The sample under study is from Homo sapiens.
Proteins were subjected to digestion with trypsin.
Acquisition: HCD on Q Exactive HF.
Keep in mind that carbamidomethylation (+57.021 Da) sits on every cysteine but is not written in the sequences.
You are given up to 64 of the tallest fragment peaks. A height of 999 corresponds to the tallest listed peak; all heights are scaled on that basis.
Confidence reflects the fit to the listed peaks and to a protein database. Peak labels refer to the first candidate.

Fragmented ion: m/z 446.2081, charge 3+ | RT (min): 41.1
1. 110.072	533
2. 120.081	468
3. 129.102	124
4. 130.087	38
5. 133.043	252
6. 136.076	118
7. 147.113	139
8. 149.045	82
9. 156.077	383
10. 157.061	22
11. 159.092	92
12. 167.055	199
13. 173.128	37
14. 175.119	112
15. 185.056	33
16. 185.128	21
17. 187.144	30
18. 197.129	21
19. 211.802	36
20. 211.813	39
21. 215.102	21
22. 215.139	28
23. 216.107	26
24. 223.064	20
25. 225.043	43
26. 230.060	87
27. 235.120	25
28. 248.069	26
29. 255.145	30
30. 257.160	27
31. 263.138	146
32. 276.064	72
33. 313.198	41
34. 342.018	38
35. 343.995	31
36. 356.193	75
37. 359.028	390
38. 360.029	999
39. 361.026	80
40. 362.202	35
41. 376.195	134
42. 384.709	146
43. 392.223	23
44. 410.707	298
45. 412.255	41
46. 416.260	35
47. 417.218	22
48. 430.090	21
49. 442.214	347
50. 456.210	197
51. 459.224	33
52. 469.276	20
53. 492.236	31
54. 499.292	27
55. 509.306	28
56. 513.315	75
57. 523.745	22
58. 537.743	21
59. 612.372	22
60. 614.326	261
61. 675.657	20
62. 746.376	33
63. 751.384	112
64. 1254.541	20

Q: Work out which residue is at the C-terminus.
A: Phenylalanine (F).

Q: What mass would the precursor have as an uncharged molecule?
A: That works out to 1335.602 Da: (m/z − 1.00728) × 3.

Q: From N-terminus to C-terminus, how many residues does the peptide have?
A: Its length is 11 residues.

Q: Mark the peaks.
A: 110.072 imm. H, 120.081 imm. F, 614.326 b6, 133.043 imm. C(cam), 456.210 b8++, 263.138 y2, 376.195 b7++, 136.076 imm. Y, 751.384 b7, 313.198 b3, 537.743 b9++

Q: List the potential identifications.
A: RGVVSDHCYPF
Certainty: 0.99